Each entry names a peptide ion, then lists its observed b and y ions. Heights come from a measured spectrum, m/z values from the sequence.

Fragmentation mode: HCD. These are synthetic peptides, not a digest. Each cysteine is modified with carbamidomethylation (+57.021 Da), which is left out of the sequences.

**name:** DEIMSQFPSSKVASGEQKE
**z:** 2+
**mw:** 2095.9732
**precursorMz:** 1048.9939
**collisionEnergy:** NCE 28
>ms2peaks
245.0768;370 (b2)
276.1554;160 (y2)
358.1609;590 (b3)
489.2014;250 (b4)
576.2334;190 (b5)
590.2780;130 (y5)
677.3101;240 (y6)
704.2920;140 (b6)
748.3472;220 (y7)
804.8969;260 (y15^2)
851.3604;320 (b7)
870.4171;380 (y16^2)
926.9591;310 (y17^2)
991.4804;270 (y18^2)
1246.6273;1000 (y12)
1349.6406;110 (b12)
1393.6958;230 (y13)
1420.6777;100 (b13)

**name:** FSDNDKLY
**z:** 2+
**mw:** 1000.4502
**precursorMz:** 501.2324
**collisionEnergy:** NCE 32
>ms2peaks
182.0812;1000 (y1)
235.1077;340 (b2)
295.1652;150 (y2)
350.1347;40 (b3)
423.2602;270 (y3)
464.1776;40 (b4)
538.2871;150 (y4)
579.2045;100 (b5)
652.3301;230 (y5)
767.3570;390 (y6)
820.3835;150 (b7)
854.3890;690 (y7)

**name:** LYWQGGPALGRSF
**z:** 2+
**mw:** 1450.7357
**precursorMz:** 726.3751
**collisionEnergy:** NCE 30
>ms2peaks
166.0863;190 (y1)
277.1547;190 (b2)
374.2110;20 (y7^2)
402.7218;20 (y8^2)
409.2194;20 (y3)
463.2340;90 (b3)
466.2408;320 (y4)
495.2618;20 (y10^2)
579.3250;120 (y5)
588.3015;140 (y11^2)
591.2925;50 (b4)
643.8356;20 (b12^2)
648.3140;40 (b5)
650.3621;20 (y6)
705.3355;20 (b6)
747.4148;290 (y7)
804.4363;230 (y8)
861.4577;1000 (y9)
989.5163;410 (y10)
1175.5956;230 (y11)
1338.6589;30 (y12)

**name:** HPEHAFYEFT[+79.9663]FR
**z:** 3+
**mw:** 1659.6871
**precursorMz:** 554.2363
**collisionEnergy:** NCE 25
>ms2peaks
175.1190;280 (y1)
251.1139;360 (b4^2)
286.6324;900 (b5^2)
322.1874;620 (y2)
360.1666;1000 (b6^2)
441.6983;570 (b7^2)
471.6915;290 (y6^2)
501.2205;540 (b4)
506.2196;970 (b8^2)
572.2576;740 (b5)
650.2698;380 (y4)
719.3260;600 (b6)
762.3214;690 (y11^2)
779.3124;440 (y5)
942.3757;770 (y6)
1089.4441;230 (y7)

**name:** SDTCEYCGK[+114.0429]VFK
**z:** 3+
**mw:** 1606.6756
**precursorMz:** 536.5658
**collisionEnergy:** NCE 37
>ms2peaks
147.1128;830 (y1)
197.1284;80 (y3^2)
203.0663;700 (b2)
294.1812;840 (y2)
304.1139;140 (b3)
393.2496;480 (y3)
464.1446;80 (b4)
508.2551;60 (y7^2)
593.1872;100 (b5)
635.3875;400 (y4)
692.4090;1000 (y5)
852.4396;780 (y6)
1015.5030;490 (y7)
1144.5455;270 (y8)

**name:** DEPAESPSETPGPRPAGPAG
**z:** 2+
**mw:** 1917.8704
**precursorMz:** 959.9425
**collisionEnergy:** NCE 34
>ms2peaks
244.1292;50 (y3)
245.0768;150 (b2)
301.1506;40 (y4)
342.1296;130 (b3)
413.1667;110 (b4)
438.7379;10 (y10^2)
469.2405;70 (y6)
542.2093;70 (b5)
629.2413;30 (b6)
645.8255;60 (y14^2)
689.3415;20 (y15^2)
722.3944;70 (y8)
779.4158;80 (y9)
837.9077;110 (y18^2)
876.4686;1000 (y10)
977.5163;330 (y11)
1106.5588;70 (y12)
1193.5909;120 (y13)
1290.6437;790 (y14)
1377.6757;300 (y15)
1506.7183;80 (y16)
1577.7554;10 (y17)

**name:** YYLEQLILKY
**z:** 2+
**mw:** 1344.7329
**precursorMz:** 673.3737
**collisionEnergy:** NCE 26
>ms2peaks
182.0812;100 (y1)
310.1761;410 (y2)
327.1339;620 (b2)
423.2602;210 (y3)
440.2180;120 (b3)
510.3104;50 (y8^2)
536.3442;120 (y4)
569.2606;70 (b4)
582.8368;70 (b9^2)
591.8421;30 (y9^2)
649.4283;80 (y5)
697.3192;60 (b5)
777.4869;140 (y6)
810.4033;190 (b6)
906.5295;380 (y7)
923.4873;300 (b7)
1019.6136;1000 (y8)
1036.5714;240 (b8)
1164.6664;30 (b9)
1182.6769;130 (y9)

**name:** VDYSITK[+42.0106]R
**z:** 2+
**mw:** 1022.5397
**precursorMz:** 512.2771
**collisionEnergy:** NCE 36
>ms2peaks
175.1190;210 (y1)
215.1026;300 (b2)
280.1818;20 (y4^2)
345.2245;90 (y2)
378.1660;30 (b3)
446.2722;510 (y3)
559.3562;500 (y4)
646.3882;1000 (y5)
809.4516;700 (y6)
924.4785;460 (y7)

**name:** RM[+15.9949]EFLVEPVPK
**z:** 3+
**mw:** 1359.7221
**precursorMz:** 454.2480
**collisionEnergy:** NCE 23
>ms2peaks
147.1128;20 (y1)
217.0968;30 (b3^2)
220.6470;140 (y4^2)
244.1656;550 (y2)
290.6310;120 (b4^2)
304.1438;20 (b2)
334.7025;120 (y6^2)
343.2340;10 (y3)
347.1731;100 (b5^2)
391.2445;10 (y7^2)
396.7073;90 (b6^2)
433.1864;270 (b3)
440.2867;720 (y4)
461.2286;50 (b7^2)
569.3293;450 (y5)
580.2548;850 (b4)
668.3978;760 (y6)
693.3389;1000 (b5)
781.4818;130 (y7)
792.4073;340 (b6)
921.4499;70 (b7)